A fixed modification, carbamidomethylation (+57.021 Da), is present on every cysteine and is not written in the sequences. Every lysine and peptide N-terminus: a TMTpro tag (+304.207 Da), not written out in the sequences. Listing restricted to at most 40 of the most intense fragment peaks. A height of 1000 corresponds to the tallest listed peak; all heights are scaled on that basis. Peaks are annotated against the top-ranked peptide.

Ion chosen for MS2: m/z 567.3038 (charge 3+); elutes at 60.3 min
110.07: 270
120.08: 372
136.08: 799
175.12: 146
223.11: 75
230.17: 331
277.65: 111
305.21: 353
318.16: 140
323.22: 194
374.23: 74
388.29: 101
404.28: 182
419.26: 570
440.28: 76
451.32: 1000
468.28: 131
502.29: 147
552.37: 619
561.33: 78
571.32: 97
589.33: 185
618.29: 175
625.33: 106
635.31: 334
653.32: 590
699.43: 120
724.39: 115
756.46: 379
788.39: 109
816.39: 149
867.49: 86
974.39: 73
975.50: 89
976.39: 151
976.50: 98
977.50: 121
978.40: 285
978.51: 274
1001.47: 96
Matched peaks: {"y1 +K": 451.32, "y2 +T": 552.37, "y3 +F": 699.43, "y4 +G": 756.46, "b1 +N": 419.26, "b3 +M(+15.99)S": 653.32, "b4 +Y": 816.39, "b6 +QG": 1001.47, "y5-NH3": 867.49, "b2-CH4SO": 502.29, "b3-CH4SO": 589.33, "b3-H2O": 635.31, "a3": 625.33, "a4": 788.39, "immonium F": 120.08, "immonium Y": 136.08, "tag ion": 305.21}
Proposed peptide: NM(+15.99)SYQGFTK 99%
Mods: oxidation on M2; Precursor error: -0.0 ppm; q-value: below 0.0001; Species: Mus musculus; Measured neutral mass: 1698.890 Da; Order not fixed by the main ion series: M2-S3

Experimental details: The sample under study is from Mus musculus. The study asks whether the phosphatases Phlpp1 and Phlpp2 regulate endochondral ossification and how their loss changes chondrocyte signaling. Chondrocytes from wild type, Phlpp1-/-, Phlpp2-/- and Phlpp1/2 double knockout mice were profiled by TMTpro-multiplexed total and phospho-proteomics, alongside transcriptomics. The sample: material: chondrocytes; extract: total protein (unenriched); fraction: 09. The protease used was trypsin. The measurements were made on Orbitrap Fusion Lumos.